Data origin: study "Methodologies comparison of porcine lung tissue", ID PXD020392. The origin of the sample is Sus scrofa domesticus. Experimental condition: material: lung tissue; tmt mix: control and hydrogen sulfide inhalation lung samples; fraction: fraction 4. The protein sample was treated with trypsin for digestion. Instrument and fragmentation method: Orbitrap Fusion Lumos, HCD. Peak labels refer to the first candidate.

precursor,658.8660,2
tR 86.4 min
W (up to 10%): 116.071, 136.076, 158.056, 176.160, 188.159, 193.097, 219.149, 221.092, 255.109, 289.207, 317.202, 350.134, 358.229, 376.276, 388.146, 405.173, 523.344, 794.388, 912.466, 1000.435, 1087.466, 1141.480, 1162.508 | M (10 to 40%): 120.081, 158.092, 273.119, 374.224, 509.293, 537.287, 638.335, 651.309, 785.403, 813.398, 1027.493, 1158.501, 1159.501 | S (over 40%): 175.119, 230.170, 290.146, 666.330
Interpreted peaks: Imm-F at 120.081, Imm-Y at 136.076, whole tag at 230.170, b1 at 358.229, y1 at 376.276, y2 at 523.344, b5 at 794.388
Candidate: [TMT6plex]-QSAYDFK[TMT6plex]
Confidence: strong
Modified residues: a TMT 6/10/11-plex tag on the N-terminus and a TMT 6/10/11-plex tag on K7; Theoretical neutral mass: 1315.7178 Da; Precursor error: -0.3 ppm; Cleavages seen: 3 of 6; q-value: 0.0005; Precursor neutral mass: 1315.717 Da; Stretches of unproven order: S2-D5
Further peaks fit a co-eluting peptide: [TMT6plex]-SGYEFVDDR, charge 2, m/z 658.82; its peaks: y1 at 175.119, y2 at 290.146, b2 at 374.224, y3 at 405.173, b3 at 537.287, y5 at 651.309, b4 at 666.330, b5 at 813.398, b6 at 912.466, y8 at 1000.435, b7 at 1027.493